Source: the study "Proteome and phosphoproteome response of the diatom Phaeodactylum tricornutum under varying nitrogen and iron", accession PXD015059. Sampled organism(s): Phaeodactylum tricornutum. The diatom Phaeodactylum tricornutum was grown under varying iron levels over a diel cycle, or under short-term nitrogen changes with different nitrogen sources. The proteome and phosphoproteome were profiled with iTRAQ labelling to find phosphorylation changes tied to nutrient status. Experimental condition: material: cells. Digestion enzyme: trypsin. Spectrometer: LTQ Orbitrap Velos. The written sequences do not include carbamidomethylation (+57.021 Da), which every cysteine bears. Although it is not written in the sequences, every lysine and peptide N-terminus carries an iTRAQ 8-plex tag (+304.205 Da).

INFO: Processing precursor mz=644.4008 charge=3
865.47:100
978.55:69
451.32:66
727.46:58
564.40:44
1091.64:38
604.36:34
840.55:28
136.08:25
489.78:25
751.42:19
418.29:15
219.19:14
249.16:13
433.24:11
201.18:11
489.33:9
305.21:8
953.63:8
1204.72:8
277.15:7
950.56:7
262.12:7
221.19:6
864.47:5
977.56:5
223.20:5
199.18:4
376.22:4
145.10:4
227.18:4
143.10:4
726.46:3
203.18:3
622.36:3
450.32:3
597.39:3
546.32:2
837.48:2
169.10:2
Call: LADFNLLIYLK
Match probability: 99%
PTMs: only the fixed ones | Formula: C79[13C]14H151N19[15N]2O22 | Monoisotopic mass: 1930.1753 Da | Precursor error: +2.7 ppm | Protein: MPN domain-containing protein (PTTT1_LOCUS44252, A0A8J9TKL9) | Organism: Phaeodactylum tricornutum | Order not shown by the fragments: none
Matched peaks:
| m/z | ion |
|---|---|
| 451.32 | y1 |
| 564.40 | y2 |
| 727.46 | y3 |
| 840.55 | y4 |
| 953.63 | y5 |
| 418.29 | b1 |
| 489.33 | b2 |
| 604.36 | b3 |
| 751.42 | b4 |
| 865.47 | b5 |
| 978.55 | b6 |
| 1091.64 | b7 |
| 1204.72 | b8 |
| 837.48 | a5 |
| 950.56 | a6 |
| 199.18 | int. LL-CO |
| 227.18 | int. LL |
| 249.16 | int. IY-CO |
| 262.12 | int. FN |
| 277.15 | int. IY |
| 136.08 | imm. Y |
| 305.21 | tag ion |